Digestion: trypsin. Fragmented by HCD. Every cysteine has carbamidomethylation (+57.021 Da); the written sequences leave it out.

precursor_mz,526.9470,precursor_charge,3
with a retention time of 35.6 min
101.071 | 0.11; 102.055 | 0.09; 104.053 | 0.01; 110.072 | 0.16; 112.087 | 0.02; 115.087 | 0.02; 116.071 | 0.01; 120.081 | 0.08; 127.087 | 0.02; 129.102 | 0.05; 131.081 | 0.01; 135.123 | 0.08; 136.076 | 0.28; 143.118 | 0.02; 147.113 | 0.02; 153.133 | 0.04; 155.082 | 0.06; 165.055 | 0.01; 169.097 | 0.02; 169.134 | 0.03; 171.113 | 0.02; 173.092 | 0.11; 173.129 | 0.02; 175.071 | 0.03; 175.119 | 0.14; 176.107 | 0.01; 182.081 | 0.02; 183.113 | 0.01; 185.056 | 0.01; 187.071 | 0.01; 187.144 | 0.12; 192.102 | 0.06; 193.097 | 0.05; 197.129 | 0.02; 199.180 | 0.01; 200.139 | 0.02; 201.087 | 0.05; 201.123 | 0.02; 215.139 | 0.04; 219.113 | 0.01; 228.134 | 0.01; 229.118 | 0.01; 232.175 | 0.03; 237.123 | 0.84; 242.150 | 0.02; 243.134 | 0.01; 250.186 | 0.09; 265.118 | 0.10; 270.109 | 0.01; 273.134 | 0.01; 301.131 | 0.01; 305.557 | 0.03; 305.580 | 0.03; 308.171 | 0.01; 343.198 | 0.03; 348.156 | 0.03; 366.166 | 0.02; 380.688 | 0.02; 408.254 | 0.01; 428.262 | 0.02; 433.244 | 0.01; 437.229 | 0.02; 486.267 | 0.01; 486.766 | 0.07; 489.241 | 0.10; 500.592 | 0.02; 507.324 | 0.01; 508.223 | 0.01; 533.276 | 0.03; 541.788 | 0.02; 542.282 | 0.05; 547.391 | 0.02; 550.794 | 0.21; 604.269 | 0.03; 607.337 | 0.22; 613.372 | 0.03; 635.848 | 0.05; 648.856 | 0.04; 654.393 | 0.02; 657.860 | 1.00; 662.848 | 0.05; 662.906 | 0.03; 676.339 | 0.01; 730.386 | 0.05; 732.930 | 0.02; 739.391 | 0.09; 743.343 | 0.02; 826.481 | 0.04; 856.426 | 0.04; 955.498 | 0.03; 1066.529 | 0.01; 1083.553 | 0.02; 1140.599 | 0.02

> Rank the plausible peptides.
TYTIQVLRDGQER
Certainty: 99%

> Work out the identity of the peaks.
y1 at 175.119 | y4 at 489.241 | y5 at 604.269 | y6²⁺ at 380.688 | y7²⁺ at 437.229 | y8²⁺ at 486.766 | y9²⁺ at 550.794 | y10²⁺ at 607.337 | y11²⁺ at 657.860 | y12²⁺ at 739.391 | b2 at 265.118 | b3 at 366.166 | y6-NH3 at 743.343 | y7-NH3 at 856.426 | y8-NH3 at 955.498 | y9-NH3 at 1083.553 | y9-H2O²⁺ at 541.788 | y9-NH3²⁺ at 542.282 | y11-H2O²⁺ at 648.856 | y12-H2O²⁺ at 730.386 | b3-H2O at 348.156 | a2 at 237.123 | internal TI-CO at 187.144 | internal TI-H2O at 197.129 | internal QV-CO at 200.139 | internal TI at 215.139 | internal QV at 228.134 | internal IQ at 242.150 | internal TIQ at 343.198 | imm Q at 101.071 | imm E at 102.055 | imm R-NH3 at 112.087 | imm Y at 136.076

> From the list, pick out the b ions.
b2 and b3.